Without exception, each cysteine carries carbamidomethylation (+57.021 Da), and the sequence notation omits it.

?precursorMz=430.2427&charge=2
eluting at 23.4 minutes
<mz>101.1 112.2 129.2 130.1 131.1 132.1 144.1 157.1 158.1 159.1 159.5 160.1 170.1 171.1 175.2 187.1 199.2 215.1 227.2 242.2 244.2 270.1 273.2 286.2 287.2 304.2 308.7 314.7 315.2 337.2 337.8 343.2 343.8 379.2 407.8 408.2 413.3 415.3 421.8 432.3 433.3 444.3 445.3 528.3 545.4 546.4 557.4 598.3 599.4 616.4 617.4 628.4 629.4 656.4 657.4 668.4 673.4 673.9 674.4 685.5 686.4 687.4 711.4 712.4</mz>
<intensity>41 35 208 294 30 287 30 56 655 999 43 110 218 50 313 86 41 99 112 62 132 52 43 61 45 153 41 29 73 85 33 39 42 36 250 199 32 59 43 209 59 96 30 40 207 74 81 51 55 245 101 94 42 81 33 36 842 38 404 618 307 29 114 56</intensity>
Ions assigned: 175.2 y1 +R; 545.4 y4 +EIK; 273.2 y4²⁺; 616.4 y5 +A; 308.7 y5²⁺; 673.4 y6 +G; 337.2 y6²⁺; 244.2 b2 +WG; 315.2 b3 +A; 444.3 b4 +E; 557.4 b5 +I; 685.5 b6 +K; 157.1 y1-H2O; 158.1 y1-NH3; 286.2 y2-NH3; 598.3 y5-H2O; 599.4 y5-NH3; 656.4 y6-NH3; 227.2 b2-NH3; 668.4 b6-NH3; 445.3 b4+i; 546.4 y4+i; 617.4 y5+i; 686.4 b6+i
Peptide: WGAEIKR
Assignment confidence: very strong
Could also be: none
Calculated mass: 858.4712 Da
Intensity explained: 48%
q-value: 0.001

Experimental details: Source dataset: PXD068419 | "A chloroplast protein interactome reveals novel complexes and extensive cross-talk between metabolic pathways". The specimen is from Chlamydomonas reinhardtii. Experimental condition: material: cells; genotype: expressing Venus-3xFLAG-tagged chloroplast protein; treatment: anti-FLAG affinity purification; medium: TP medium, air bubbling, 150 umol photons m-2 s-1 light; extract: FLAG pull-down eluate, in-gel tryptic digest. The peptides come from proteins digested with trypsin. Measured on Orbitrap Fusion Lumos. The fragment scans are low resolution (about ±0.5 m/z).